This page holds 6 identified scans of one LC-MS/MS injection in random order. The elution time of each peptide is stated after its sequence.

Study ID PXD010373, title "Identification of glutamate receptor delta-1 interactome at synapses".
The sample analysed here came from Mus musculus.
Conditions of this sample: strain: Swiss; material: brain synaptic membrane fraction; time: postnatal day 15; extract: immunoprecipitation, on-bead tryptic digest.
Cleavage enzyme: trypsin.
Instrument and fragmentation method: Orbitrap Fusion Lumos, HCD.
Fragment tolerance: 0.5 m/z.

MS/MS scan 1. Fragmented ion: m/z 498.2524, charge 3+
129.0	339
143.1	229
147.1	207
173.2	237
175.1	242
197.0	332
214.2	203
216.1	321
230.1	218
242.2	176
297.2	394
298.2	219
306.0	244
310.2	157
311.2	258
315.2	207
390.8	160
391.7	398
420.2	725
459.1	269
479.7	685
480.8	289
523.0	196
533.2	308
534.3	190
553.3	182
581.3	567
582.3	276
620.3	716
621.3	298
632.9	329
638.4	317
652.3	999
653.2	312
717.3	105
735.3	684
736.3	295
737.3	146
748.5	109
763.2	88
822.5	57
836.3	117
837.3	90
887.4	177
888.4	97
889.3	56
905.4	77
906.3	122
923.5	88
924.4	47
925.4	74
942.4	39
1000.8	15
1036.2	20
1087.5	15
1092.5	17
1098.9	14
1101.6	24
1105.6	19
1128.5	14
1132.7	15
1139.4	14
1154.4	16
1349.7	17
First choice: QILSQSTDSLNMR [99%]
Labelled peaks: y3 = 420.2 | y5 = 620.3 | y6 = 735.3 | y4 = 533.2 | y5 13C = 621.3 | y6 13C = 736.3 | y2 = 306.0 | y1 = 175.1 | a2 = 214.2 | b5-NH3 = 553.3 | b2 = 242.2 | y8-NH3 = 906.3 | y7 = 836.3 | y6-H2O = 717.3 | y8 = 923.5 | y8-H2O = 905.4 | y8 13C = 924.4 | b9-H2O = 942.4
Eluted at 46.0 min

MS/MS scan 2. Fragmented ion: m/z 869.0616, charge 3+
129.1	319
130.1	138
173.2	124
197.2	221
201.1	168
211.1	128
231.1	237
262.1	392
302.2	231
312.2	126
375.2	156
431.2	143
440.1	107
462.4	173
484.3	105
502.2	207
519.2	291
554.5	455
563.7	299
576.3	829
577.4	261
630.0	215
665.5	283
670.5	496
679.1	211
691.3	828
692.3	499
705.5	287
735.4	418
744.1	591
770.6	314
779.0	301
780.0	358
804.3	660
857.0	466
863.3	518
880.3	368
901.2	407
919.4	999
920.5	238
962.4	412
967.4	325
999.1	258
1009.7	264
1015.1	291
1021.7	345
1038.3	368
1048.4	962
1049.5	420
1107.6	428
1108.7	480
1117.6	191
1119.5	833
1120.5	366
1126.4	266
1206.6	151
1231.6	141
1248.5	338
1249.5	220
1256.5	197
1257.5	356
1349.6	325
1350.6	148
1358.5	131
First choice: LQQHQNMSASMTEAEDLDGGSLSR [99%]
Labelled peaks: y9 = 919.4 | y10 = 1048.4 | y11 = 1119.5 | y6 = 576.3 | y7 = 691.3 | y8 = 804.3 | b13++ = 744.1 | b12-H2O++ = 670.5 | y10 13C = 1049.5 | b16++ = 901.2 | y2 = 262.1 | b7 = 880.3 | y11 13C = 1120.5 | y12 = 1248.5 | b8 = 967.4 | y13 = 1349.6 | b10++ = 563.7 | y5 = 519.2 | y6 13C = 577.4 | y9 13C = 920.5 | y12 13C = 1249.5 | y5-NH3 = 502.2 | b11 = 1256.5 | y4 = 462.4 | y3 = 375.2 | y13 13C = 1350.6 | b8++ = 484.3
Eluted at 47.3 min

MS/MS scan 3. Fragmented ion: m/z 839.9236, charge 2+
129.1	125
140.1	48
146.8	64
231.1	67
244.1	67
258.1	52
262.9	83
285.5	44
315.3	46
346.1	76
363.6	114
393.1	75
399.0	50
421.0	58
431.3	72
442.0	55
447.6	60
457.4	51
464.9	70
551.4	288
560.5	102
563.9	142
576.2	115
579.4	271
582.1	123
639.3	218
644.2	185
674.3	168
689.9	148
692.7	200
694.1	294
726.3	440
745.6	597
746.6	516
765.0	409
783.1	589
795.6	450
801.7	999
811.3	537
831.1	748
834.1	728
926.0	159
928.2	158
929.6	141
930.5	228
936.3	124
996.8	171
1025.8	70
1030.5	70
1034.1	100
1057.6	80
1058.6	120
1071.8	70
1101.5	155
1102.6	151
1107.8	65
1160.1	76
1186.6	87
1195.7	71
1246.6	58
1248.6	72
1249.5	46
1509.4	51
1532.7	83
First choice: FDETEQALANERKK [99%]
Labelled peaks: parent-H2O++ = 831.1 | y6 = 745.6 | y5 = 674.3 | b10-H2O = 1101.5 | y8 = 929.6 | y1-H2O = 129.1 | y4 = 560.5 | y10 = 1186.6 | b2 = 262.9 | b13 = 1532.7 | y9 = 1057.6 | y3 = 431.3 | b11 = 1248.6 | y7-H2O++ = 421.0 | y2-NH3 = 258.1 | b11 13C = 1249.5
Eluted at 22.2 min

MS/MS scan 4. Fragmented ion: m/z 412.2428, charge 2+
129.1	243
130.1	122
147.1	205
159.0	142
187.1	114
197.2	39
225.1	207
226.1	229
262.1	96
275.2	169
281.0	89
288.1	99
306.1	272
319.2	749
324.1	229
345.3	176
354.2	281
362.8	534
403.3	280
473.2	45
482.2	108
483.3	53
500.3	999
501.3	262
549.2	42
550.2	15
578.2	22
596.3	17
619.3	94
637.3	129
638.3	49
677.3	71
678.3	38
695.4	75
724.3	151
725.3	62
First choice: VSHPQKK [99%]
Labelled peaks: y4 = 500.3 | y5++ = 319.2 | y6++ = 362.8 | b3-H2O = 306.1 | y4 13C = 501.3 | y1-H2O = 129.1 | b3 = 324.1 | y1 = 147.1 | y2 = 275.2 | y6 = 724.3 | a2 = 159.0 | y5 = 637.3 | b2 = 187.1 | y4-H2O = 482.2 | y5-H2O = 619.3 | b6 = 677.3 | y6 13C = 725.3 | y5 13C = 638.3 | b5 = 549.2 | b6 13C = 678.3 | b5 13C = 550.2
Eluted at 13.7 min

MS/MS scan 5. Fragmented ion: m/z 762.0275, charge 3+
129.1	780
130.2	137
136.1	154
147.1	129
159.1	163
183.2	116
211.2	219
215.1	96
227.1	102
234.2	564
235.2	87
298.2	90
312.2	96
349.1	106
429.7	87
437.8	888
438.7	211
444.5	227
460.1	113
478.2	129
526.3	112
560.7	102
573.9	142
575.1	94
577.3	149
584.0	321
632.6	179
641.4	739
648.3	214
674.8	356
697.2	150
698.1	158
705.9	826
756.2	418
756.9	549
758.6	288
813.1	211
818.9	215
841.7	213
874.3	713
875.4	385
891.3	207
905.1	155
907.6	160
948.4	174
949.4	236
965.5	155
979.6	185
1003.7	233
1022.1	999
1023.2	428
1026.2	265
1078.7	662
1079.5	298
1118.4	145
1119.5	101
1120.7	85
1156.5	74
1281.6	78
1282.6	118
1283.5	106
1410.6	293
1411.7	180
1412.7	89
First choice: KLLDRFDYDDEPEAVEDSK [99%]
Labelled peaks: y17++ = 1022.1 | y8++ = 437.8 | b11++ = 705.9 | y1-H2O = 129.1 | b10++ = 641.4 | y8 = 874.3 | y18++ = 1078.7 | y2 = 234.2 | y8 13C = 875.4 | b9++ = 584.0 | b11 = 1410.6 | b17++ = 1026.2 | b13++ = 818.9 | y6 = 648.3 | b11 13C = 1411.7 | y16++ = 965.5 | immonium Y = 136.1 | y5 = 577.3 | y10 = 1118.4 | y4 = 478.2 | y1 = 147.1 | y4-H2O = 460.1 | b8++ = 526.3 | y3 = 349.1 | y10 13C = 1119.5 | b10 = 1281.6
Eluted at 50.3 min

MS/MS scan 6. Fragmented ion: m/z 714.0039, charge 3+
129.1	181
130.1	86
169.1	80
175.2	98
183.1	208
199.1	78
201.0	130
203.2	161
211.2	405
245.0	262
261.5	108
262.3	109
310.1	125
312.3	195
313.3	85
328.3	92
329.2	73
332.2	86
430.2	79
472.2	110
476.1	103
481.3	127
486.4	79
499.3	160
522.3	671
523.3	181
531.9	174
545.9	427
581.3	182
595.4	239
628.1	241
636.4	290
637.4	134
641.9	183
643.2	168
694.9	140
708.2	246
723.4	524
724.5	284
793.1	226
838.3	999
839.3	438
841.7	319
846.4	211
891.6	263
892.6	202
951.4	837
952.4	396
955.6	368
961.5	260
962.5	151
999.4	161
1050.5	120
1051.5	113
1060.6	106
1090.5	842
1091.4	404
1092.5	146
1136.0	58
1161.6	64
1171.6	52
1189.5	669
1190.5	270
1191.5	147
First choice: TRIQEMSDEVLDSNPYSR [99%]
Labelled peaks: y7 = 838.3 | b9 = 1090.5 | y8 = 951.4 | y4 = 522.3 | b10 = 1189.5 | y6 = 723.4 | y7 13C = 839.3 | b9++ = 545.9 | b9 13C = 1091.4 | y8 13C = 952.4 | y5 = 636.4 | y6 13C = 724.5 | b10 13C = 1190.5 | b8 = 961.5 | parent-H2O+++ = 708.2 | b10++ = 595.4 | b7 = 846.4 | y10-H2O++ = 581.3 | y4 13C = 523.3 | b4 = 499.3 | b8 13C = 962.5 | y5 13C = 637.4 | b4-H2O or b8++ = 481.3 | y9 = 1050.5 | y2 = 262.3 | y1 = 175.2 | b10-H2O = 1171.6
Eluted at 55.9 min